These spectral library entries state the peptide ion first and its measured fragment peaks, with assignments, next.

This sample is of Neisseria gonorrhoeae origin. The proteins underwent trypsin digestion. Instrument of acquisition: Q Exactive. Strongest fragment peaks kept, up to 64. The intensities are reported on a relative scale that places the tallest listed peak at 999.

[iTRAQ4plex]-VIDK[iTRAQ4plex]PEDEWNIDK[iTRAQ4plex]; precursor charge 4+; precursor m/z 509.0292
110.07 ... 196
130.07 ... 248
132.08 ... 92
136.08 ... 240
145.11 ... 310 "tag ion"
159.09 ... 472 "imm W"
170.06 ... 60
175.12 ... 102
212.10 ... 43
216.18 ... 93 "a1"
227.21 ... 501
228.18 ... 89
231.22 ... 468
233.22 ... 551
244.18 ... 107 "b1"
246.19 ... 55
249.16 ... 69
271.18 ... 44
289.21 ... 46
291.22 ... 992 "y1"
301.20 ... 59
363.18 ... 55
388.23 ... 70 "y2-H2O"
395.25 ... 90
406.24 ... 553 "y2"
416.23 ... 66
451.27 ... 142
463.27 ... 120
472.29 ... 257 "b3"
474.17 ... 51
501.32 ... 61 "y3-H2O"
519.33 ... 185 "y3"
529.31 ... 73
564.35 ... 135
575.40 ... 46
598.27 ... 291
600.39 ... 90
614.33 ... 172 "internal-DK[iTRAQ4plex]PE"
616.35 ... 115 "y4-NH3"
620.36 ... 91
633.37 ... 77 "y4"
635.39 ... 125
711.36 ... 191
729.44 ... 102
743.37 ... 55
744.49 ... 268 "b4"
750.37 ... 89
757.43 ... 96
842.44 ... 152
874.42 ... 138
935.49 ... 68
941.51 ... 156
945.46 ... 174
962.48 ... 92
968.52 ... 62
970.59 ... 195 "b6"
971.47 ... 58
1018.64 ... 96
1073.52 ... 176
1083.61 ... 91
1085.62 ... 999 "b7"
1186.66 ... 170 "a8"
1214.65 ... 528 "b8"
1372.73 ... 68
Chance of being right: 99%

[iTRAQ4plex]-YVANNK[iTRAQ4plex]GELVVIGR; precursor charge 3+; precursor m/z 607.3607
110.07 ... 65
136.08 ... 49 "imm Y"
145.11 ... 165 "tag ion"
158.09 ... 30 "y1-NH3"
163.12 ... 104
175.12 ... 101 "y1"
215.11 ... 28 "y2-NH3"
227.21 ... 322
228.18 ... 28
231.22 ... 310
232.14 ... 32 "y2"
233.22 ... 348
235.14 ... 36
280.18 ... 37 "a1"
291.22 ... 98
308.17 ... 106 "b1"
345.22 ... 44 "y3"
407.24 ... 30 "b2"
444.29 ... 66 "y4"
478.28 ... 36 "b3"
489.26 ... 50
489.79 ... 32 "b6 2+"
543.37 ... 39 "y5"
656.45 ... 83 "y6"
658.34 ... 36
714.38 ... 97
740.45 ... 238
742.84 ... 27
758.38 ... 26
785.49 ... 26 "y7"
839.52 ... 72
842.51 ... 167 "y8"
848.50 ... 25
871.48 ... 26
876.46 ... 68
924.52 ... 26
950.57 ... 43
953.59 ... 33
966.51 ... 32
970.56 ... 40
975.55 ... 28
1067.56 ... 74
1069.61 ... 44
1114.71 ... 58 "y9"
1136.63 ... 29 "a8"
1164.62 ... 226 "b8"
1198.68 ... 26
1228.74 ... 68 "y10"
1249.71 ... 24 "a9"
1269.72 ... 62
1277.71 ... 199 "b9"
1342.78 ... 146 "y11"
1353.77 ... 31
1368.80 ... 47
1376.78 ... 91 "b10"
1396.80 ... 32 "y12-NH3"
1413.83 ... 259 "y12"
1424.80 ... 28
1512.90 ... 259 "y13"
1531.86 ... 96
1658.95 ... 94
1675.96 ... 595
1803.04 ... 81
1820.06 ... 999 "precursor"
Chance of being right: 99%

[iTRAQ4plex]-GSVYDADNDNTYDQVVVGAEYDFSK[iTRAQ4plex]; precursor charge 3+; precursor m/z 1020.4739
110.07 ... 57
120.08 ... 98 "imm F"
136.08 ... 297 "imm Y"
163.12 ... 128
175.12 ... 165
201.09 ... 39 "internal-AE"
227.21 ... 625
229.21 ... 327
233.22 ... 410
244.09 ... 59 "internal-DQ"
247.11 ... 38
258.11 ... 39 "internal-GAE"
258.19 ... 49
279.10 ... 101 "internal-YD"
289.17 ... 51 "b2"
289.21 ... 197
291.22 ... 490 "y1"
360.24 ... 120 "a3"
378.25 ... 286 "y2"
388.23 ... 260 "b3"
504.26 ... 46
523.31 ... 42
525.32 ... 507 "y3"
541.23 ... 41
551.30 ... 219 "b4"
631.26 ... 49
639.77 ... 135
640.26 ... 61
640.35 ... 158 "y4"
666.33 ... 394 "b5"
708.30 ... 50
737.36 ... 207 "b6"
738.38 ... 85
741.90 ... 56
743.09 ... 230
743.23 ... 177
744.14 ... 42
744.37 ... 70
803.41 ... 398 "y5"
851.41 ... 38
852.38 ... 372 "b7"
870.43 ... 44
901.39 ... 63
932.46 ... 127 "y6"
958.47 ... 52
966.44 ... 137 "b8"
967.46 ... 73
983.47 ... 48
989.51 ... 45
1003.48 ... 191 "y7"
1005.48 ... 66
1017.50 ... 54
1060.51 ... 944 "y8"
1081.46 ... 332 "b9"
1159.59 ... 284 "y9"
1195.52 ... 309 "b10"
1258.65 ... 337 "y10"
1278.54 ... 74 "b11-H2O"
1280.58 ... 65
1296.55 ... 334 "b11"
1557.62 ... 123 "b13-NH3"
2039.02 ... 999
2809.31 ... 89
3062.39 ... 553
Chance of being right: 99%

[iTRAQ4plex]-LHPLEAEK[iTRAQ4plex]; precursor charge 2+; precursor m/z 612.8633
110.07 ... 144 "imm H"
145.11 ... 127 "tag ion"
183.15 ... 65 "internal-PL-CO"
211.14 ... 51 "internal-PL"
227.21 ... 219
228.18 ... 22
230.20 ... 55 "a1"
231.21 ... 255
233.22 ... 275
235.12 ... 52 "internal-HP"
243.13 ... 11 "internal-LE"
246.14 ... 10
251.15 ... 12
258.19 ... 83 "b1"
291.22 ... 240 "y1"
314.17 ... 12 "internal-LEA"
330.19 ... 67
340.19 ... 50 "internal-PLE"
367.26 ... 67 "a2"
395.25 ... 98 "b2"
402.25 ... 44 "y2-H2O"
411.22 ... 36 "internal-PLEA"
420.26 ... 116 "y2"
491.30 ... 256 "y3"
512.27 ... 13
540.27 ... 18 "internal-PLEAE"
552.81 ... 11
558.28 ... 11
602.32 ... 75 "y4-H2O"
620.34 ... 204 "y4"
677.33 ... 15
686.37 ... 33
733.42 ... 188 "y5"
742.62 ... 27
805.43 ... 15
812.47 ... 41 "y6-H2O"
828.47 ... 29
830.47 ... 999 "y6"
949.52 ... 206 "y7-H2O"
967.53 ... 110 "y7"
1080.62 ... 67
1222.72 ... 20
1224.72 ... 221 "precursor"
1485.81 ... 26
Chance of being right: 99%